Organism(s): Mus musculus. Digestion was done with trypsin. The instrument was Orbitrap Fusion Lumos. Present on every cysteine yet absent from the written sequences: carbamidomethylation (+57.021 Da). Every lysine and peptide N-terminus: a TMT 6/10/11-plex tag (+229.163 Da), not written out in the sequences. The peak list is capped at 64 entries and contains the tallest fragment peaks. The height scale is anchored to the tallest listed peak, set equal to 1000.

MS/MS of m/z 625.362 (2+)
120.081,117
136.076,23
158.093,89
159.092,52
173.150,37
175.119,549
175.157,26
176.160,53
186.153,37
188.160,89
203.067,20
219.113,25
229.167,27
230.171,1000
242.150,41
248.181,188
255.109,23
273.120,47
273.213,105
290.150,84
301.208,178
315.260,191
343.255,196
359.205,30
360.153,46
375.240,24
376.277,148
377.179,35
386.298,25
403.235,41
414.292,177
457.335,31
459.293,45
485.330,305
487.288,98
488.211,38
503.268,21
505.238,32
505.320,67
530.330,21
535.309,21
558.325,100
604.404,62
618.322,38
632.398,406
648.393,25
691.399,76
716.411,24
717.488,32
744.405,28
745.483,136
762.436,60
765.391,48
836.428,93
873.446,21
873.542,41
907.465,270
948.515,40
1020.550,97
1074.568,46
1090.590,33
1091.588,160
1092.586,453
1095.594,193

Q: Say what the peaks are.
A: 175.119 -> y1 | 290.150 -> y2 | 377.179 -> y3 | 505.238 -> y4 | 618.322 -> y5 | 765.391 -> y6 | 836.428 -> y7 | 907.465 -> y8 | 343.255 -> b1 | 414.292 -> b2 | 485.330 -> b3 | 632.398 -> b4 | 745.483 -> b5 | 873.542 -> b6 | 158.093 -> y1-NH3 | 273.120 -> y2-NH3 | 360.153 -> y3-NH3 | 488.211 -> y4-NH3 | 315.260 -> a1 | 386.298 -> a2 | 457.335 -> a3 | 604.404 -> a4 | 717.488 -> a5 | 203.067 -> internal SD | 219.113 -> internal AF | 242.150 -> internal LQ | 403.235 -> internal AAFL | 120.081 -> Imm-F | 230.171 -> tag ion

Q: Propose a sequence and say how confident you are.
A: IAAFLQSDR
Reliability: 0.99

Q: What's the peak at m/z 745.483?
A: m/z 745.483 is labelled b5, which refers to the first 5 residues (IAAFL), charge 1+.

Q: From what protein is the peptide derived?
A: Glutathione S-transferase Mu 5 (Gstm5, P48774), residues 197 to 205.

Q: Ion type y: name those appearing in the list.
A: y1, y2, y3, y4, y5, y6, y7 and y8.

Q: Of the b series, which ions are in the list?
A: b1, b2, b3, b4, b5 and b6.